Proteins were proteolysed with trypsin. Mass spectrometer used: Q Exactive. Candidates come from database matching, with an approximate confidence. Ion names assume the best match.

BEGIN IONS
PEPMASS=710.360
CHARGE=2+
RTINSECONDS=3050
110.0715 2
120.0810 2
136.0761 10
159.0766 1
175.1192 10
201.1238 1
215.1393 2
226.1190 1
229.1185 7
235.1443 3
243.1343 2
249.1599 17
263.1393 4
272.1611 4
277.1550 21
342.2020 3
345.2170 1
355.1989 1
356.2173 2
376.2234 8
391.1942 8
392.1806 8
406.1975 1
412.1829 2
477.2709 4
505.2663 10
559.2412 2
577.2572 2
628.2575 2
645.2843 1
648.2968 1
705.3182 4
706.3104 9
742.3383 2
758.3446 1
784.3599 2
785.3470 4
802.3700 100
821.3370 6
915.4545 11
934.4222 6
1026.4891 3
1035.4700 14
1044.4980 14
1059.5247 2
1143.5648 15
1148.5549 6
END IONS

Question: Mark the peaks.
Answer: 175.1192 -> y1; 391.1942 -> y3; 577.2572 -> y5; 648.2968 -> y6; 705.3182 -> y7; 802.3700 -> y8; 915.4545 -> y9; 1044.4980 -> y10; 1143.5648 -> y11; 277.1550 -> b2; 376.2234 -> b3; 505.2663 -> b4; 784.3599 -> y8-H2O; 785.3470 -> y8-NH3; 1026.4891 -> y10-H2O; 249.1599 -> a2; 477.2709 -> a4; 201.1238 -> int. VE-CO; 215.1393 -> int. EI-CO; 226.1190 -> int. PGA; 229.1185 -> int. VE; 235.1443 -> int. YV-CO; 243.1343 -> int. EI; 263.1393 -> int. YV; 342.2020 -> int. VEI; 392.1806 -> int. YVE; 412.1829 -> int. PGAAD; 136.0761 -> imm Y

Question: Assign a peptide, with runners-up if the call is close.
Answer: IYVEIPGAADTDR (prob. 99%)

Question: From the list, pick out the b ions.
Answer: b2, b3 and b4.

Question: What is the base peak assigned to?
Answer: m/z 802.3700 is labelled y8, which refers to the last 8 residues (PGAADTDR), charge 1+.

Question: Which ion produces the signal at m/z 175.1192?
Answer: It is y1 at m/z 175.1192: the last residue (R), charge 1+.

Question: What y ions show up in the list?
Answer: y1, y3, y5, y6, y7, y8, y9, y10 and y11.